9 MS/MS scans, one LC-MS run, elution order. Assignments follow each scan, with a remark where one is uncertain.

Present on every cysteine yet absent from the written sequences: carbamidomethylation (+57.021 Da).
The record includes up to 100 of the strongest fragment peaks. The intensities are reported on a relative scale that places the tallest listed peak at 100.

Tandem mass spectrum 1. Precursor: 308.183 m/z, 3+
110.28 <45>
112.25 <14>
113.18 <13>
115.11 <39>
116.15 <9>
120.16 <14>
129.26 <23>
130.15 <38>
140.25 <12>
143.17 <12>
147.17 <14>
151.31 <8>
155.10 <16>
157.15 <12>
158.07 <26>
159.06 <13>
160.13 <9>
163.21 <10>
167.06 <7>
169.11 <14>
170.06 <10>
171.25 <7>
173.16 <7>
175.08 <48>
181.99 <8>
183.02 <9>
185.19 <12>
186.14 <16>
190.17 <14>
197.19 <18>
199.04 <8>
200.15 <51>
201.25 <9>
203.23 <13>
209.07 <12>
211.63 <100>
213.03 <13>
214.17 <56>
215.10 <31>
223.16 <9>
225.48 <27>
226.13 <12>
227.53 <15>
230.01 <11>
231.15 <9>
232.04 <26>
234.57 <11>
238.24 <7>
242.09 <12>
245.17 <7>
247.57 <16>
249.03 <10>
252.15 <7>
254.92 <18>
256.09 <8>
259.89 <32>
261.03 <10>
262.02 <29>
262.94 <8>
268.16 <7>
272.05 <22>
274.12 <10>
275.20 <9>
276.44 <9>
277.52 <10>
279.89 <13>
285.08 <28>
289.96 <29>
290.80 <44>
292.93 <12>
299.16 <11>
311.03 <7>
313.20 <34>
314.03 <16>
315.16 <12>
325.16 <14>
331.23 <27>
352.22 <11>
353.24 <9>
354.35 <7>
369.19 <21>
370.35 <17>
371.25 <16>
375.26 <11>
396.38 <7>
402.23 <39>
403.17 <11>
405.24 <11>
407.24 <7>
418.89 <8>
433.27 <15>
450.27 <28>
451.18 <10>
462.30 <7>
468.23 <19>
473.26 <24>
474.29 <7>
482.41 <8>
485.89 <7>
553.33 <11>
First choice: NVARHVAR (30%)
Peaks accounted for: 175.08 (y1), 173.16 (y3++), 482.41 (y4), 214.17 (b2), 285.08 (b3), 268.16 (b3-NH3), 110.28 (imm(H))

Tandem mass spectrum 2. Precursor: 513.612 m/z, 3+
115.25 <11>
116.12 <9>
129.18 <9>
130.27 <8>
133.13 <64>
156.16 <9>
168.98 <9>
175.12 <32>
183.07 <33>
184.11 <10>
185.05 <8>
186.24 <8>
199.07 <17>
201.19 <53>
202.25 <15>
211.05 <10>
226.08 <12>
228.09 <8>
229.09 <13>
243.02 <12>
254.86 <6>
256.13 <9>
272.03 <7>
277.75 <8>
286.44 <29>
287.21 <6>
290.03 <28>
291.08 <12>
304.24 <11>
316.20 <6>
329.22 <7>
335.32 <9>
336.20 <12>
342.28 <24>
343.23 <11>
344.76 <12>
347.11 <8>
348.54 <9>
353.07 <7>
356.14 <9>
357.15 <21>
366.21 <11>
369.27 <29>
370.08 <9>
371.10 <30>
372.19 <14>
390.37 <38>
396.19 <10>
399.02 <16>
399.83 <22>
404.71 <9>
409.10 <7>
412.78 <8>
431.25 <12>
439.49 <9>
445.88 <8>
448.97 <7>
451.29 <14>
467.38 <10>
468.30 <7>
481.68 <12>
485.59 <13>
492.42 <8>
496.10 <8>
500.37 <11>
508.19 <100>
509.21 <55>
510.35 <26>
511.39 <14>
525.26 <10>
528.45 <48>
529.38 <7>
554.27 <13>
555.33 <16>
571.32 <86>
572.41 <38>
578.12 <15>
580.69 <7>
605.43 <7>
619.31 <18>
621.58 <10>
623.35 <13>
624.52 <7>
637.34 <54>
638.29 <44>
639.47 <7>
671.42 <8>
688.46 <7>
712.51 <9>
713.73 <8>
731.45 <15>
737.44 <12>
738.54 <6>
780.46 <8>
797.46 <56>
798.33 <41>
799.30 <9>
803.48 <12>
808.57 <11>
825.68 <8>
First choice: LSVAFDNVILYER (80%)
Peaks accounted for: 175.12 (y1), 304.24 (y2), 467.38 (y3), 201.19 (b2), 371.10 (b4), 183.07 (b2-H2O)

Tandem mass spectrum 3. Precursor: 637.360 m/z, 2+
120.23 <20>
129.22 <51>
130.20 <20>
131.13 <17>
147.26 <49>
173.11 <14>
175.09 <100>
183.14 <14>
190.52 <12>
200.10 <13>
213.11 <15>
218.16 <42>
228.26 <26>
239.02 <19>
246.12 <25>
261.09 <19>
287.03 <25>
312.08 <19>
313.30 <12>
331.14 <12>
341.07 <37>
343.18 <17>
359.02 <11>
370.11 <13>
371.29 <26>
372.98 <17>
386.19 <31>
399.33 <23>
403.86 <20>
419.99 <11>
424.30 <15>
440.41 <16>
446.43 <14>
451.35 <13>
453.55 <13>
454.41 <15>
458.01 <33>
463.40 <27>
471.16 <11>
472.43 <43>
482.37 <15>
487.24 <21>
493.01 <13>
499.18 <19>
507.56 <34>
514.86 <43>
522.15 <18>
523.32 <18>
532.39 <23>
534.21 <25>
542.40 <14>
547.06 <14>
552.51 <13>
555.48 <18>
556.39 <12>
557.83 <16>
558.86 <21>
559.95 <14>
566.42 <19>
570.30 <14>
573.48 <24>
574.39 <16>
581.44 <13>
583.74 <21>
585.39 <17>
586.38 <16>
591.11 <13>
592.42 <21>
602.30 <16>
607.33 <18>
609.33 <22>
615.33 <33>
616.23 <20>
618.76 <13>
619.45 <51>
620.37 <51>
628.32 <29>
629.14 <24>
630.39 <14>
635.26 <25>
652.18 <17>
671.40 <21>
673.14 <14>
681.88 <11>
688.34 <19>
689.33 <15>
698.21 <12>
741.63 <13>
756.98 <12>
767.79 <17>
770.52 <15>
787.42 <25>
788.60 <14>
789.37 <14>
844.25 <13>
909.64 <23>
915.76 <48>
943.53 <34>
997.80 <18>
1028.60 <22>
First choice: ALSVTSSLTPAAR (30%); alternatively EATRMVARALR (10%)
The fragments do not clearly separate these candidates.
Peaks accounted for for the leading candidate: 175.09 (y1), 246.12 (y2), 371.29 (b4), 472.43 (b5), 1028.60 (b11), 343.18 (a4)

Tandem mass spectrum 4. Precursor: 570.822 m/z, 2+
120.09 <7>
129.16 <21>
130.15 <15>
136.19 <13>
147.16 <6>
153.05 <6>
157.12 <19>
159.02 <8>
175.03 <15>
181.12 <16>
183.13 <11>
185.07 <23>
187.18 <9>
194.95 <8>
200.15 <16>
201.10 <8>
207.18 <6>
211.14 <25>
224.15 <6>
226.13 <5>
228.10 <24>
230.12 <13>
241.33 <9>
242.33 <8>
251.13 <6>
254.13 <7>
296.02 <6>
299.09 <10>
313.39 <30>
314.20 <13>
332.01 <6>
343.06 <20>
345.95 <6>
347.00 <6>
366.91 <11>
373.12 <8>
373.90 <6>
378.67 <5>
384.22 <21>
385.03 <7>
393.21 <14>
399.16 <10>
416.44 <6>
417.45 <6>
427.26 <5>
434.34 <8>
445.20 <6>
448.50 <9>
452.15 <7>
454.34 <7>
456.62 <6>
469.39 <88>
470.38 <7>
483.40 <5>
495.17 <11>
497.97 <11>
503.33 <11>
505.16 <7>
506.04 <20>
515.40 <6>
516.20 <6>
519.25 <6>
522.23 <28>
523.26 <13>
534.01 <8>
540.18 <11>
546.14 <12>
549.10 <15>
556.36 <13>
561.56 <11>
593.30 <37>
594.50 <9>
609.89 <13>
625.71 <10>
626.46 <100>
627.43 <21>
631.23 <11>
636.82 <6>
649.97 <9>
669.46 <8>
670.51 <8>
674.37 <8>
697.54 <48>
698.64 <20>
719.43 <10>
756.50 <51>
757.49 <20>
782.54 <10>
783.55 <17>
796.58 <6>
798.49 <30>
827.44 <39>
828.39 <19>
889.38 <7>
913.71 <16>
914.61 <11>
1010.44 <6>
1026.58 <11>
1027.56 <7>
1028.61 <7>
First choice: LNDTAPLLQR (95%)
PTMs: none
Peaks accounted for: 175.03 (y1), 626.46 (y5), 697.54 (y6), 798.49 (y7), 913.71 (y8), 228.10 (b2), 343.06 (b3), 515.40 (b5), 157.12 (y1-H2O), 211.14 (b2-NH3), 427.26 (b4-NH3), 200.15 (a2), 627.43 (y5 13C), 698.64 (y6 13C), 914.61 (y8 13C)

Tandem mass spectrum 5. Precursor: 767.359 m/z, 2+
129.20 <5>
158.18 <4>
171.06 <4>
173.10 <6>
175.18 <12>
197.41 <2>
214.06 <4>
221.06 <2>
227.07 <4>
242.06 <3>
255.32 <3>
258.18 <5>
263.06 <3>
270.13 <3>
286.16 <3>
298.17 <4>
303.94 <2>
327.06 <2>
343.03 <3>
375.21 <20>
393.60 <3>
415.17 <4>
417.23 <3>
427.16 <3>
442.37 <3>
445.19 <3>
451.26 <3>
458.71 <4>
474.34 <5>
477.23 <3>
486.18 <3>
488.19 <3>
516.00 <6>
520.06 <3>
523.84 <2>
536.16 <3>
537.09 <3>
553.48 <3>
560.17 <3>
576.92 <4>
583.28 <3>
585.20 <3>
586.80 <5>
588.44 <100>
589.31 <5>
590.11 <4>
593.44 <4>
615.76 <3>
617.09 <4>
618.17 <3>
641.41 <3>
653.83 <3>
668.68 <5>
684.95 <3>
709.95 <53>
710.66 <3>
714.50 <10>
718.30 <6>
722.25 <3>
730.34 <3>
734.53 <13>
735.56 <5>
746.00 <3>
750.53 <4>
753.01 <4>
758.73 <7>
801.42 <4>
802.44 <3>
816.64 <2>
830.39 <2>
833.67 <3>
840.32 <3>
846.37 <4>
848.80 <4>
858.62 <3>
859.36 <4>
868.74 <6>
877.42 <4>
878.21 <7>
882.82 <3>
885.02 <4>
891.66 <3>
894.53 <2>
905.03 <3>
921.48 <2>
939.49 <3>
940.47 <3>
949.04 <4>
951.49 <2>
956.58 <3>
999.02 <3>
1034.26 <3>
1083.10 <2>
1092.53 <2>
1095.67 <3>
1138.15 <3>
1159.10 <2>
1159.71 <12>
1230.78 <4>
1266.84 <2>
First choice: DGADWRVPFDAER (50%); alternatively QQAGMTEAREGAER (10%)
The fragments do not clearly separate these candidates.
Peaks accounted for for the leading candidate: 175.18 (y1), 375.21 (y3), 734.53 (y6), 588.44 (y9++), 709.95 (y12++), 173.10 (b2), 1159.71 (b10), 158.18 (y1-NH3), 286.16 (y2-H2O), 735.56 (y6 13C)

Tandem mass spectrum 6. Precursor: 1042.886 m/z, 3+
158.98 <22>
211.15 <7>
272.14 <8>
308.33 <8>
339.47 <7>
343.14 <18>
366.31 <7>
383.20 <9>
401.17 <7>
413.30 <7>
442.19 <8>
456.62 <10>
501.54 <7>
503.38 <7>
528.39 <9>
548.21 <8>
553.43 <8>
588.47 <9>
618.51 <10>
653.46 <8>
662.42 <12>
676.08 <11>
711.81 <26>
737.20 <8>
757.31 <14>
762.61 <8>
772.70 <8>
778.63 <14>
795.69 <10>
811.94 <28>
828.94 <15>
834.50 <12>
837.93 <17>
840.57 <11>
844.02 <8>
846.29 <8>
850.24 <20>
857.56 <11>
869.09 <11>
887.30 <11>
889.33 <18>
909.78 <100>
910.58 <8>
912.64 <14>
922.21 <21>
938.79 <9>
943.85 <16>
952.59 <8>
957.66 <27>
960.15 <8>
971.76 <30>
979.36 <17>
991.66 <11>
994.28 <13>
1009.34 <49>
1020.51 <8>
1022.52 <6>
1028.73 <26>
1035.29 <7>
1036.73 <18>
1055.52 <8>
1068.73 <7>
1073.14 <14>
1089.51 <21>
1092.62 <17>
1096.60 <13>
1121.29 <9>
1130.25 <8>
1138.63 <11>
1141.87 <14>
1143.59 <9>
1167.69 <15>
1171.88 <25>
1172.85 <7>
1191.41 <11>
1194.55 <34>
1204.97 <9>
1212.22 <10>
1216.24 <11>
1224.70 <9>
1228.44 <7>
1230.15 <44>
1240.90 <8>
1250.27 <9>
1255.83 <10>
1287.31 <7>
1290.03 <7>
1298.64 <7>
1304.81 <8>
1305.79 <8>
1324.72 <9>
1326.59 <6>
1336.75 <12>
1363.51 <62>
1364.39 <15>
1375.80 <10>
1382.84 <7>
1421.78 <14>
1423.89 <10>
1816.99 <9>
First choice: SAAIEAPM(+15.99)RDIRPSQHPAQVDRWPILR (30%)
Peaks accounted for: 840.57 (y6), 676.08 (y11++), 1035.29 (y17++), 1092.62 (y18++), 889.33 (b16++), 1363.51 (b24++), 909.78 (b24+++), 1036.73 (y8-H2O), 343.14 (b4 or y5++)

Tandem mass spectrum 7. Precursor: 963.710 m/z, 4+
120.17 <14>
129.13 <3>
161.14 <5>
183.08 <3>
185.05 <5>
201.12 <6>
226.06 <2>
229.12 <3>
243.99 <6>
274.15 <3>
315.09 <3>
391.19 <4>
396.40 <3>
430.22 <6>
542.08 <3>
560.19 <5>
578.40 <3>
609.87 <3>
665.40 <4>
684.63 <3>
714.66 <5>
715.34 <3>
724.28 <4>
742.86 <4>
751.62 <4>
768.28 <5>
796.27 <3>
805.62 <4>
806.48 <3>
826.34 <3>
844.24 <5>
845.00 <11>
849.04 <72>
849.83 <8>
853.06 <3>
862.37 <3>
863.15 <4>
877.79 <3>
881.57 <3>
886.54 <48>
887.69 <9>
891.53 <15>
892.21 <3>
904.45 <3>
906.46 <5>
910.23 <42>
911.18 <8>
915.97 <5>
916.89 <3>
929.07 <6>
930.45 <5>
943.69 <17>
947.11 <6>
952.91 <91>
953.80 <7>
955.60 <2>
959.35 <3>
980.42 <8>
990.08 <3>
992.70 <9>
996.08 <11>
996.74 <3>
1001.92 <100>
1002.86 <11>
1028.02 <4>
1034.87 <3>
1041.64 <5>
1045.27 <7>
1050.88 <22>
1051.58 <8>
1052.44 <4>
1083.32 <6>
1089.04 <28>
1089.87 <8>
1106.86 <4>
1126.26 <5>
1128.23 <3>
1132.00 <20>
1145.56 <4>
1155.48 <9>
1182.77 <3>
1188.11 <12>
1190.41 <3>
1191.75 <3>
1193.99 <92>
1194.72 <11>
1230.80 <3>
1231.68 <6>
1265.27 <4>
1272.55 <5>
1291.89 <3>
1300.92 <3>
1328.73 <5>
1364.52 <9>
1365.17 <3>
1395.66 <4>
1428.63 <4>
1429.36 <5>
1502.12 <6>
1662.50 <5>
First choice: KQFAESVGENTVHGSDSADNARLEIAQFFNEADIAA (90%)
PTMs: none
Peaks accounted for: 161.14 (y2), 274.15 (y3), 1191.75 (b11), 1328.73 (b25++), 886.54 (b25+++), 1364.52 (b26++), 910.23 (b26+++), 952.91 (b27+++), 1001.92 (b28+++), 1050.88 (b29+++), 1155.48 (b32+++), 1193.99 (b33+++), 229.12 (a2), 980.42 (b19++ or y9-NH3), 1132.00 (y21-H2O++ or b31+++), 120.17 (imm(F))

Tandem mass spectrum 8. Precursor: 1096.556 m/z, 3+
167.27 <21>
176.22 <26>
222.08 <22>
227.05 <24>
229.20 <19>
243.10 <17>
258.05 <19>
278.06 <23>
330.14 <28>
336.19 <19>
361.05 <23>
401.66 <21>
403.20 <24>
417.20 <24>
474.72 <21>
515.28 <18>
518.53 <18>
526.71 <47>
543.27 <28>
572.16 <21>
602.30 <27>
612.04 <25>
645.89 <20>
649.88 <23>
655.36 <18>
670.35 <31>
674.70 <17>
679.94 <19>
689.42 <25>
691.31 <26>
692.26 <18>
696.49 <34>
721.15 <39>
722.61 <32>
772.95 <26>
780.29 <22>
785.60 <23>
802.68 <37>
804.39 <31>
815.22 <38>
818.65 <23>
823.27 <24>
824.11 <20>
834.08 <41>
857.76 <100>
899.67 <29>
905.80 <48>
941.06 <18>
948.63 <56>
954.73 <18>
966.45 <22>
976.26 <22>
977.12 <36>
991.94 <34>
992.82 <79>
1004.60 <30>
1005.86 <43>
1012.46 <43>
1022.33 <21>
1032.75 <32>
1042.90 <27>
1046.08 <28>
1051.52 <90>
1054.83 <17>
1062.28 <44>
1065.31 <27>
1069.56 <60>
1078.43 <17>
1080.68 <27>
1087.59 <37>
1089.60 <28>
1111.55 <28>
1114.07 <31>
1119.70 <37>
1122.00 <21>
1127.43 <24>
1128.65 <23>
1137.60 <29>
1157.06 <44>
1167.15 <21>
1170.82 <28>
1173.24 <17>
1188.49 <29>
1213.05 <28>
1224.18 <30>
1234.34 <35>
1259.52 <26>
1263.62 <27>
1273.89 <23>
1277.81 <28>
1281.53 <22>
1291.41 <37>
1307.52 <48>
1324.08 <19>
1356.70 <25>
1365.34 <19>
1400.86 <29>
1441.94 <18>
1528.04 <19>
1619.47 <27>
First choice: unidentified

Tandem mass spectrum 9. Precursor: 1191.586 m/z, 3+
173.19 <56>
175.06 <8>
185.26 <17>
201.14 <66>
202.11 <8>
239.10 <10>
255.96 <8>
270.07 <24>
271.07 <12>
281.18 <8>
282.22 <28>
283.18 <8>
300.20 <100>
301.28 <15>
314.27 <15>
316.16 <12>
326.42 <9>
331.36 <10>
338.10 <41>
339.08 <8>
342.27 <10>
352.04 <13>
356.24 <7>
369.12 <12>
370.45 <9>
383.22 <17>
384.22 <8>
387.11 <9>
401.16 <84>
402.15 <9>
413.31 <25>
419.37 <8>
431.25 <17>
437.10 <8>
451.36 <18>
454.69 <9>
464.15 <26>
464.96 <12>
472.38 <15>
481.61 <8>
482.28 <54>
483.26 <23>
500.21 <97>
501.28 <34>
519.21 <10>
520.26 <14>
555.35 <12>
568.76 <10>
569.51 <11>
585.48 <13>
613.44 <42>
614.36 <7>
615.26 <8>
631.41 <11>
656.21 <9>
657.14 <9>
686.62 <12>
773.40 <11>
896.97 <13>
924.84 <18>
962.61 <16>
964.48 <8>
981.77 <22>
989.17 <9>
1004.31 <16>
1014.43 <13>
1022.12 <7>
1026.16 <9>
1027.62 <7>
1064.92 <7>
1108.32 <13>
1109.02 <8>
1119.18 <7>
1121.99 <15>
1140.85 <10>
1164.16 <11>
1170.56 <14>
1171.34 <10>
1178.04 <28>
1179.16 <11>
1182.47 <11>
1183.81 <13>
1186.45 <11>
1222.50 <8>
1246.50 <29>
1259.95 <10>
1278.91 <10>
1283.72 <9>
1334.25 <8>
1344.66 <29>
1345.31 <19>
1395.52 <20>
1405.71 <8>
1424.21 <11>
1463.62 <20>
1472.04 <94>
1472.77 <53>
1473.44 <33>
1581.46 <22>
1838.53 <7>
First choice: SLVLSMPGTPVLYYGDEIGMGDNIYLGDRDGVR (90%)
PTMs: none
Peaks accounted for: 175.06 (y1), 331.36 (y3), 1108.32 (y20++), 1246.50 (y22++), 1472.04 (y27++), 981.77 (y27+++), 201.14 (b2), 300.20 (b3), 413.31 (b4), 500.21 (b5), 631.41 (b6), 314.27 (y3-NH3), 282.22 (b3-H2O), 482.28 (b5-H2O), 613.44 (b6-H2O), 173.19 (a2), 483.26 (b5-H2O 13C), 501.28 (b5 13C), 614.36 (b6-H2O 13C)

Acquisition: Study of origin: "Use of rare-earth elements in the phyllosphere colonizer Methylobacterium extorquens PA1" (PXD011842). Sampled organism(s): Methylorubrum extorquens PA1. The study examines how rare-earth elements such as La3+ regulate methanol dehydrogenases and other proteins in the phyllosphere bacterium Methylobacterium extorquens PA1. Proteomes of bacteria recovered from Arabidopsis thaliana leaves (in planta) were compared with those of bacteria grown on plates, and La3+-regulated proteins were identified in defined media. Recorded for this sample: strain: PA1; material: bacterial cells. Digestion of the proteins employed trypsin. The mass spectrometer used was Orbitrap Fusion, with HCD as the fragmentation method. The fragment scans are low resolution (about ±0.5 m/z).